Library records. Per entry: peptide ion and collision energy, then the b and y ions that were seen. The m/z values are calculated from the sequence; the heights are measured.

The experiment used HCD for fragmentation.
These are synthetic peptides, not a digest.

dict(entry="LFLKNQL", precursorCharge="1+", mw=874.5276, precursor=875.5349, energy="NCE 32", mz=[260.160, 261.160, 374.203, 374.244, 502.298, 615.382, 616.382, 744.440, 762.451], RelativeIntensity=[5, 100, 9, 18, 41, 20, 45, 18, 5], label=["y2", "b2", "y3", "b3", "y4", "y5", "b5", "b6", "y6"])

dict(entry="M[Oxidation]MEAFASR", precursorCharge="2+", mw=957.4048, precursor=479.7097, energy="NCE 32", mz=[175.119, 240.632, 262.151, 279.083, 333.188, 408.126, 480.257, 551.294, 680.336, 811.377], RelativeIntensity=[25, 2, 11, 29, 32, 20, 60, 88, 100, 28], label=["y1", "y4²⁺", "y2", "b2", "y3", "b3", "y4", "y5", "y6", "y7"])

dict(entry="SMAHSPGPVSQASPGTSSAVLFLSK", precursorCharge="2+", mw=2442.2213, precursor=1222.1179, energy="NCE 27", mz=[347.229, 427.176, 494.297, 514.208, 607.381, 918.931, 965.518, 975.473, 1009.034, 1049.007, 1077.563, 1113.082, 1150.531, 1206.673, 1237.563, 1293.705, 1579.833, 1930.028], RelativeIntensity=[12, 25, 25, 100, 25, 12, 38, 12, 25, 25, 12, 12, 12, 38, 25, 12, 12, 38], label=["y3", "b4", "y4", "b5", "y5", "b20²⁺", "y20²⁺", "b21²⁺", "y21²⁺", "b22²⁺", "y22²⁺", "y23²⁺", "b12", "y12", "b13", "y13", "y16", "y20"])

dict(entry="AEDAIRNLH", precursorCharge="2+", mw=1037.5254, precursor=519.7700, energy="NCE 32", mz=[156.077, 201.087, 269.161, 316.114, 326.698, 362.217, 383.204, 385.693, 387.151, 419.730, 484.251, 539.305, 652.389, 656.336, 723.426, 770.379, 838.453, 883.463, 967.496], RelativeIntensity=[100, 28, 6, 20, 2, 17, 4, 2, 7, 23, 22, 19, 19, 7, 25, 36, 70, 47, 7], label=["y1", "b2", "y2", "b3", "y5²⁺", "y6²⁺", "y3", "b7²⁺", "b4", "y7²⁺", "y8²⁺", "y4", "y5", "b6", "y6", "b7", "y7", "b8", "y8"])

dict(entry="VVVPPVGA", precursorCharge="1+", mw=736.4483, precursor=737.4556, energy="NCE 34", mz=[199.144, 246.145, 298.213, 343.198, 395.265, 440.250, 492.318, 539.319], RelativeIntensity=[5, 1, 1, 13, 1, 100, 1, 3], label=["b2", "y3", "b3", "y4", "b4", "y5", "b5", "y6"])

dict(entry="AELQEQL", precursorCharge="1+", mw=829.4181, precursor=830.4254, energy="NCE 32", mz=[132.102, 201.087, 260.160, 314.171, 389.203, 442.230, 517.262, 571.272, 630.346, 699.331], RelativeIntensity=[5, 100, 22, 48, 9, 32, 9, 30, 3, 5], label=["y1", "b2", "y2", "b3", "y3", "b4", "y4", "b5", "y5", "b6"])

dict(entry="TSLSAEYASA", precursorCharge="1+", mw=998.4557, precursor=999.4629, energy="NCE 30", mz=[177.087, 189.087, 302.171, 389.203, 411.187, 460.240, 589.283, 698.299, 752.346], RelativeIntensity=[64, 36, 40, 53, 38, 62, 100, 36, 36], label=["y2", "b2", "b3", "b4", "y4", "b5", "b6", "y7", "b7"])

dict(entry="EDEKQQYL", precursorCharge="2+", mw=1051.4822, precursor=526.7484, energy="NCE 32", mz=[132.102, 245.077, 295.165, 374.119, 502.214, 630.273, 679.377, 758.332, 808.420, 921.395, 923.447], RelativeIntensity=[100, 24, 94, 9, 10, 41, 20, 76, 10, 8, 9], label=["y1", "b2", "y2", "b3", "b4", "b5", "y5", "b6", "y6", "b7", "y7"])

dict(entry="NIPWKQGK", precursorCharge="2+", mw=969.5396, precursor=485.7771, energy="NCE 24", mz=[228.134, 332.193, 372.214, 428.756, 460.288, 646.367, 743.420], RelativeIntensity=[23, 2, 61, 3, 2, 3, 100], label=["b2", "y3", "y6²⁺", "y7²⁺", "y4", "y5", "y6"])

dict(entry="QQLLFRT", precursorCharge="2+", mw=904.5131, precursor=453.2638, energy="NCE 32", mz=[120.066, 257.124, 276.167, 370.208, 393.735, 423.235, 536.319, 649.403, 777.462], RelativeIntensity=[6, 9, 26, 2, 52, 95, 93, 100, 12], label=["y1", "b2", "y2", "b3", "b6²⁺", "y3", "y4", "y5", "y6"])